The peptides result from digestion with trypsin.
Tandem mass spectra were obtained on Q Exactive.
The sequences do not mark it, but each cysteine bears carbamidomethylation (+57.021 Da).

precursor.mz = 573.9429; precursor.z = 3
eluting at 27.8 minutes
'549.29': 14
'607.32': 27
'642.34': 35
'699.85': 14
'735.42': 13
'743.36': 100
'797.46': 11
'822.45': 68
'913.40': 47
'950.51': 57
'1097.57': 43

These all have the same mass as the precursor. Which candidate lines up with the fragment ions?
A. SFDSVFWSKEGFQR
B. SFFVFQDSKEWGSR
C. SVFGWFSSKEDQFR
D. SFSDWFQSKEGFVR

Option D. Matched b and y ions by option: 2 for A, 1 for B, 0 for C and 9 for D.

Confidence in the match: near certain, 99%
Interpreted peaks:
m/z 549.29: y9++
m/z 607.32: y5+
m/z 642.34: y10++
m/z 699.85: y11++
m/z 735.42: y6+
m/z 743.36: y12++
m/z 822.45: y7+
m/z 950.51: y8+
m/z 1097.57: y9+